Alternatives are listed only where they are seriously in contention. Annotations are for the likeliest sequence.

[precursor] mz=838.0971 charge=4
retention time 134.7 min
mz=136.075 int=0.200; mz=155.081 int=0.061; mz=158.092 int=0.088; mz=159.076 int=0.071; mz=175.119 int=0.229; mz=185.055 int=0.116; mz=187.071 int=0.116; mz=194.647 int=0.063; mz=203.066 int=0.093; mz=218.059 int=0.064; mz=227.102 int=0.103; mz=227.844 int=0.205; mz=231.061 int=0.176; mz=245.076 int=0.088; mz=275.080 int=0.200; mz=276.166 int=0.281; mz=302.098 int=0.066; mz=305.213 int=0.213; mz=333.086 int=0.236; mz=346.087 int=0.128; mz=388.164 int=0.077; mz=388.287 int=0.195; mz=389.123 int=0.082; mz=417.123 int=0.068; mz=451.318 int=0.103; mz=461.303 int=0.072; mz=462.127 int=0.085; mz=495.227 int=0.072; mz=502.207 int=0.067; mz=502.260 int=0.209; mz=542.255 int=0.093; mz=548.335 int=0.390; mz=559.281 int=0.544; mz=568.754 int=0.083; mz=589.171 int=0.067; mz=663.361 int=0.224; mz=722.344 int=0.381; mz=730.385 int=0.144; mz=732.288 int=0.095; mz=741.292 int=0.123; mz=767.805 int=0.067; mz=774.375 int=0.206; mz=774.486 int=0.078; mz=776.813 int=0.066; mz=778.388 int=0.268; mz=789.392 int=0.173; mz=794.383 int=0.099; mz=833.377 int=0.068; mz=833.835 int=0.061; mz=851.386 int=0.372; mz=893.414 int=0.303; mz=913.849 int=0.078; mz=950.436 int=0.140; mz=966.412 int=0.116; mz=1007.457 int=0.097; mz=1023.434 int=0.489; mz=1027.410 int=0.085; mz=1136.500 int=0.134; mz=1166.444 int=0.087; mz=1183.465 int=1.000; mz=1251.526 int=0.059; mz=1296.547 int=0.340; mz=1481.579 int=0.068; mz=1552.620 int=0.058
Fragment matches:
175.119	y1
276.166	y2
502.260	y4
559.281	y5
722.344	y6
851.386	y7
966.412	y8
1023.434	y9
1183.465	y10
1296.547	y11
548.335	b2
663.361	b3
778.388	b4
893.414	b5
950.436	b6
1007.457	b7
1136.500	b8
568.754	b8++
1251.526	b9
1481.579	b11
741.292	b11++
1552.620	b12
776.813	b12++
833.835	b13++
913.849	b14++
1027.410	b16++
158.092	y1-NH3
542.255	y5-NH3
833.377	y7-H2O
1166.444	y10-NH3
495.227	b7-H2O++
732.288	b11-H2O++
767.805	b12-H2O++
155.081	GP internal
159.076	GE-CO internal
187.071	GE internal
203.066	DD-CO internal
218.059	C(cam)G internal
227.102	PE internal
231.061	DD internal
245.076	ED internal
275.080	NC(cam) internal
302.098	GED internal
333.086	C(cam)GD internal
346.087	DDD internal
388.164	C(cam)NL internal
389.123	NC(cam)N internal
417.123	GEDD internal
462.127	C(cam)GDE internal
502.207	NC(cam)NL internal
136.075	Imm-Y
305.213	intact tag
Best match: DK(tmtpro)DDDGGEDDDANC(cam)NLIC(cam)GDEYGPETR
P(correct): 60%
Could also be: K(tmtpro)DDDDGGEDDDANC(cam)NLIC(cam)GDEYGPETR 40%
Observed mass: 3348.359 Da

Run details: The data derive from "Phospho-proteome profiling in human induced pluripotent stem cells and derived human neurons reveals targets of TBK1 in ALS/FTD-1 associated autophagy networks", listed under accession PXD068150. Source species: Homo sapiens. Sample conditions: method: TMTpro 18-plex, Orbitrap HCD MS2. Protease for the digest: trypsin. The method of fragmentation was HCD.